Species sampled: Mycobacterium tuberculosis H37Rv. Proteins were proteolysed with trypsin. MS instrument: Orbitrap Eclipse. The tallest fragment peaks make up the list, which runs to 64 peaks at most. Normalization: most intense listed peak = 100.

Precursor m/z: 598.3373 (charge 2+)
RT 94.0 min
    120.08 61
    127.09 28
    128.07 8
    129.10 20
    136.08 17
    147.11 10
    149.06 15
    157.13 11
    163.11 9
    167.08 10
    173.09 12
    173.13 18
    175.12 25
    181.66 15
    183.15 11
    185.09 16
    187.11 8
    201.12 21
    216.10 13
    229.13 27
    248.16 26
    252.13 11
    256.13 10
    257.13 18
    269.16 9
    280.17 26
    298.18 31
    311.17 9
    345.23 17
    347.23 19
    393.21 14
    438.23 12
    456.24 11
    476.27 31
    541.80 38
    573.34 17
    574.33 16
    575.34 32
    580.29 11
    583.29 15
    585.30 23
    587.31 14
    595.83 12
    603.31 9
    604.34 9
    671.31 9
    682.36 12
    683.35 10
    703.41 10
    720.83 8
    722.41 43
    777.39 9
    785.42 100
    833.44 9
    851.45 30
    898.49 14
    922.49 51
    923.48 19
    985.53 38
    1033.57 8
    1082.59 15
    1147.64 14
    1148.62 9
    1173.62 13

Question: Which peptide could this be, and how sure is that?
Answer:
#1 IPSLPDLDGIR (0.99)

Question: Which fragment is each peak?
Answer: 175.12 is y1, 345.23 is y3, 573.34 is y5, 785.42 is y7, 393.21 is y7^2, 898.49 is y8, 985.53 is y9, 1082.59 is y10, 541.80 is y10^2, 298.18 is b3, 851.45 is b8, 280.17 is b3-H2O, 833.44 is b8-H2O, 183.15 is a2

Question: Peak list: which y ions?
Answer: y1, y3, y5, y7, y8, y9 and y10.

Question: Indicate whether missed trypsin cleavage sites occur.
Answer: No site was missed.

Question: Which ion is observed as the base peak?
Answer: m/z 785.42, ion y7, the last 7 residues (PDLDGIR), charge 1+.

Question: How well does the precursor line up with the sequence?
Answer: The error is -0.7 ppm relative to the theoretical m/z of 598.3377.